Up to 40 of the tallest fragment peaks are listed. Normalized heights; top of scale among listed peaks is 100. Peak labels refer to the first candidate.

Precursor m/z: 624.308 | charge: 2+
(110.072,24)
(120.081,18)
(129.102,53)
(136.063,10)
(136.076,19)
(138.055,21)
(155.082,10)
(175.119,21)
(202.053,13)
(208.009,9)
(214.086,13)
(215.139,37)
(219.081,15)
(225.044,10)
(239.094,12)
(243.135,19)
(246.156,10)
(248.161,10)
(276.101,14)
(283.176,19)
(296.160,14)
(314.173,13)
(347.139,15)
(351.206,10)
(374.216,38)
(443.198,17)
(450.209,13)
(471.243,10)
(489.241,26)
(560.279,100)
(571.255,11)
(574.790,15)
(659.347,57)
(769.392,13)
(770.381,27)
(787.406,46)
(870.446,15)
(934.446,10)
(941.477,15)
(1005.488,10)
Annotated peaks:
175.119 → y1
246.156 → y2
374.216 → y3
489.241 → y4
560.279 → y5
659.347 → y6
787.406 → y7
934.446 → y8
1005.488 → y9
243.135 → b2
314.173 → b3
769.392 → y7-H2O
770.381 → y7-NH3
870.446 → y8-CH4SO
941.477 → y9-CH4SO
296.160 → b3-H2O
443.198 → b4-H2O
571.255 → b5-H2O
215.139 → a2
219.081 → int. AM(+15.99)
276.101 → int. M(+15.99)Q
347.139 → int. AM(+15.99)Q
Peptide matches:
#1 ELAM(+15.99)QVADQAR [99%]
Explained intensity: 65%
Cleavages seen: 9 of 10
Residues the ladder does not order: E1-L2

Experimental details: Digestion of the proteins employed trypsin. The peptide ions were fragmented by HCD; the mass spectrometer was Q Exactive.